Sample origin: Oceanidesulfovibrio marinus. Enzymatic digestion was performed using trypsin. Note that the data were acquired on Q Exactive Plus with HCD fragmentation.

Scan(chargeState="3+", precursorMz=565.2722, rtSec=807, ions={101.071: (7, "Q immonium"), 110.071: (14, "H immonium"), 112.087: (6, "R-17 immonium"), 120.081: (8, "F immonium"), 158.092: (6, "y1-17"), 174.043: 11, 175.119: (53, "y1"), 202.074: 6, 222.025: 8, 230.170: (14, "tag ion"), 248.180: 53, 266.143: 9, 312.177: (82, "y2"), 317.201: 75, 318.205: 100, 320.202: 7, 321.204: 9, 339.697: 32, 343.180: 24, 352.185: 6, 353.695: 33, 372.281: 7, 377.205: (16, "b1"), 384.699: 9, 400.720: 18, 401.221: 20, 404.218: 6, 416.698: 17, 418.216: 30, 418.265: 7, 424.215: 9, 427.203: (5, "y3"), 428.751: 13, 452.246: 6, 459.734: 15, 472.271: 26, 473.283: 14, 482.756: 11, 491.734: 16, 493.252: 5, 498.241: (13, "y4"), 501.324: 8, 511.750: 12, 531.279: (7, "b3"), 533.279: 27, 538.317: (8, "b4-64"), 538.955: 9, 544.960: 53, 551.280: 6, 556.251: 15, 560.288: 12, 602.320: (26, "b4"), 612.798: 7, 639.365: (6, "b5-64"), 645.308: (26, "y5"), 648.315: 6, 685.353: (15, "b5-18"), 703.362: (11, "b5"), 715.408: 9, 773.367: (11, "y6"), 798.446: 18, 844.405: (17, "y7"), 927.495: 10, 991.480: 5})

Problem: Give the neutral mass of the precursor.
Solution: M = (m/z − 1.00728) × 3 = 1692.795 Da.

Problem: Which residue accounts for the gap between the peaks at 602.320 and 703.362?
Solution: Here the gap is 101.042, a match for threonine (T) with its residue mass of 101.048.

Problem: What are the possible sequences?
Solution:
1) [TMT6plex]-M[Oxidation]PGATM[Oxidation]AQFADHR | 0.99

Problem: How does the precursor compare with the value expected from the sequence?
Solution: The calculated m/z comes out at 565.2711, for an error of +1.9 ppm.

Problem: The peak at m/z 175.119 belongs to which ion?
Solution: Assignment for m/z 175.119: y1, i.e. the last residue (R), charge 1+.

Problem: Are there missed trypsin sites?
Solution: It has none.